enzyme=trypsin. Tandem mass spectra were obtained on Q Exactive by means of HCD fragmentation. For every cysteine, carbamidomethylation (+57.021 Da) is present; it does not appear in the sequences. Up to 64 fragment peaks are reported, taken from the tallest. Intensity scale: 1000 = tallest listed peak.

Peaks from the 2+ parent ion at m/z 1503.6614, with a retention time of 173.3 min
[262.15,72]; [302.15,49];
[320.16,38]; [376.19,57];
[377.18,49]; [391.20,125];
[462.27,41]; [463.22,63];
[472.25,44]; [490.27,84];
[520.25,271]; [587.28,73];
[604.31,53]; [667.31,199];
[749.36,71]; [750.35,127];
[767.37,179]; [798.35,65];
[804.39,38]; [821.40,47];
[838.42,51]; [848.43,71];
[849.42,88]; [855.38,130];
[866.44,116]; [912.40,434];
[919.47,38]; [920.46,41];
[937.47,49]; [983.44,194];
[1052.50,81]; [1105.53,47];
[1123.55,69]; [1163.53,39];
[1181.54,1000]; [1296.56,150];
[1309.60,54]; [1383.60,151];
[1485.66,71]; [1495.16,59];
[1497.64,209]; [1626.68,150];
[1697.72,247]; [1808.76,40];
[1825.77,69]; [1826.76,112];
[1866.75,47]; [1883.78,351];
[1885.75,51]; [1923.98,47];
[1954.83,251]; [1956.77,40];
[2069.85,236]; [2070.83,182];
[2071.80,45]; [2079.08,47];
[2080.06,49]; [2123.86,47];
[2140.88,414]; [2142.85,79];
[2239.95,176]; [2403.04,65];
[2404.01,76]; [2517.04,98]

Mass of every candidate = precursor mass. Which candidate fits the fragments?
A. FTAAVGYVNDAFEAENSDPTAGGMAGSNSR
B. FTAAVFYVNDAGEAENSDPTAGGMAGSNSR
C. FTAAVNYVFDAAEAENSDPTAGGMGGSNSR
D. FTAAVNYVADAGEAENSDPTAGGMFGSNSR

Pick D, FTAAVNYVADAGEAENSDPTAGGMFGSNSR. Number of matched b and y ions: 8 for A, 8 for B, 14 for C and 33 for D.

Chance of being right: 99%
Marked peaks: 262.15 [y2], 302.15 [b3-H2O], 320.16 [b3], 376.19 [y3], 377.18 [internal VNY], 391.20 [b4], 462.27 [a5], 463.22 [y4], 472.25 [b5-H2O], 490.27 [b5], 520.25 [y5], 587.28 [b6-NH3], 604.31 [b6], 667.31 [y6], 749.36 [b7-H2O], 750.35 [b7-NH3], 767.37 [b7], 798.35 [y7], 848.43 [b8-H2O], 849.42 [b8-NH3], 855.38 [y8], 866.44 [b8], 912.40 [y9], 919.47 [b9-H2O], 920.46 [b9-NH3], 937.47 [b9], 983.44 [y10], 1052.50 [b10], 1105.53 [b11-H2O], 1123.55 [b11], 1163.53 [b12-NH3], 1181.54 [y12], 1296.56 [y13], 1309.60 [b13], 1383.60 [y14], 1495.16 [p-NH3 2+], 1497.64 [y15], 1626.68 [y16], 1697.72 [y17], 1808.76 [b18-NH3], 1825.77 [b18], 1826.76 [y18], 1866.75 [y19-NH3], 1883.78 [y19], 1954.83 [y20], 2069.85 [y21], 2123.86 [y22-NH3], 2140.88 [y22], 2239.95 [y23], 2517.04 [y25]